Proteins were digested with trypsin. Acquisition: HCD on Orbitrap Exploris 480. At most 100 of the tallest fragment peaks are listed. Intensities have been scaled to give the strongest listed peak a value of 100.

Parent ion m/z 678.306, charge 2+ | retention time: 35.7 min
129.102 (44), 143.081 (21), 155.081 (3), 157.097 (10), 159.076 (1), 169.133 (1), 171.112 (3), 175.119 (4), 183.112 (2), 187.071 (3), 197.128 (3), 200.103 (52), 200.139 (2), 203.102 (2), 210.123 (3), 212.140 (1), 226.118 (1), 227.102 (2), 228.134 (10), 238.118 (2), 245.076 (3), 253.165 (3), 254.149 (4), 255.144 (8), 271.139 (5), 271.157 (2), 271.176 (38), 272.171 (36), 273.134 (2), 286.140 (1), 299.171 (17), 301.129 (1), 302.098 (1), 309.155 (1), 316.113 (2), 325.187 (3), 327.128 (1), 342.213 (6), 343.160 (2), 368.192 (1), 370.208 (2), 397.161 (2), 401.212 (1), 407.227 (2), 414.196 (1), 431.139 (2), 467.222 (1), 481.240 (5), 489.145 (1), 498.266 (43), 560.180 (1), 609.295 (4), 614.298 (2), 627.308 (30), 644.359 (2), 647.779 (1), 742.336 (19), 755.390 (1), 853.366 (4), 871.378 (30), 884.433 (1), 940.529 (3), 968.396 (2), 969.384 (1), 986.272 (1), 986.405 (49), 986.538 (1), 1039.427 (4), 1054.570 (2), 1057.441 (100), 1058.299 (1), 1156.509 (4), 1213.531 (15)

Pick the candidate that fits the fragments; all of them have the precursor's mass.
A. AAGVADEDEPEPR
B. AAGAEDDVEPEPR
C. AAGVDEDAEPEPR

AAGVADEDEPEPR, candidate A. Number of matched b and y ions: 15 for A, 10 for B and 12 for C.

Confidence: almost certain, 99%
Interpreted peaks:
internal GV-CO: 129.10
b2: 143.08
internal GV: 157.10
internal AD-CO: 159.08
internal VA: 171.11
y1: 175.12
internal AD: 187.07
b3: 200.10
internal EP: 227.10
internal AGV: 228.13
internal DE: 245.08
y2-NH3: 255.14
a4: 271.18
y2: 272.17
internal VAD: 286.14
b4: 299.17
internal ADE: 316.11
a5: 342.21
internal GVAD: 343.16
b5: 370.21
y3: 401.21
internal ADED: 431.14
b6-H2O: 467.22
y4-NH3: 481.24
internal DEDE: 489.15
y4: 498.27
y5-H2O: 609.30
y5: 627.31
y6: 742.34
y7-H2O: 853.37
y7: 871.38
y8-H2O: 968.40
y8-NH3: 969.38
y8: 986.41
y9-H2O: 1039.43
y9: 1057.44
y10: 1156.51
y11: 1213.53